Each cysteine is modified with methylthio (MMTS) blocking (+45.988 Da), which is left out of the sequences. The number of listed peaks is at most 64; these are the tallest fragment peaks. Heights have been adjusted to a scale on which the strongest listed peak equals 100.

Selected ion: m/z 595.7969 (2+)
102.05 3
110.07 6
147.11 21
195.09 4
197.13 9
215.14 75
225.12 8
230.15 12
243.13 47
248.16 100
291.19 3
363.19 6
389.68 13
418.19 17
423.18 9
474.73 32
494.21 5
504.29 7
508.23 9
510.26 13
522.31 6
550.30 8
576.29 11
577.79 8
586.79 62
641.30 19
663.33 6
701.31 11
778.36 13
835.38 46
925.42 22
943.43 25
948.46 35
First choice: ELLGHMFDTK
Probability: 0.99
Modified residues: none
Elemental formula: C53H83N13O16S
Theoretical neutral mass: 1189.5801 Da
Mass error: -0.8 ppm
Cleavages seen: 8 of 9
From protein: DNA-directed RNA polymerase (HPBE_LOCUS15579, A0A183G2N6)
Residues: 99-108
Fragment annotation:
* 147.11 = y1
* 248.16 = y2
* 363.19 = y3
* 510.26 = y4
* 641.30 = y5
* 778.36 = y6
* 389.68 = y6++
* 835.38 = y7
* 418.19 = y7++
* 948.46 = y8
* 474.73 = y8++
* 243.13 = b2
* 550.30 = b5
* 943.43 = b8
* 230.15 = y2-H2O
* 225.12 = b2-H2O
* 663.33 = b6-H2O
* 925.42 = b8-H2O
* 102.05 = a1
* 215.14 = a2
* 522.31 = a5
* 586.79 = precursor-H2O++
* 195.09 = int. GH
* 110.07 = imm. H

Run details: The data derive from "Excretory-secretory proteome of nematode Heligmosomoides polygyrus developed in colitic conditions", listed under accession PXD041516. Source organism: Heligmosomoides polygyrus bakeri. Experimental condition: material: excretory-secretory products; time: L4 stage (6 days post infection). The peptides result from digestion with trypsin. MS used: LTQ Orbitrap Elite.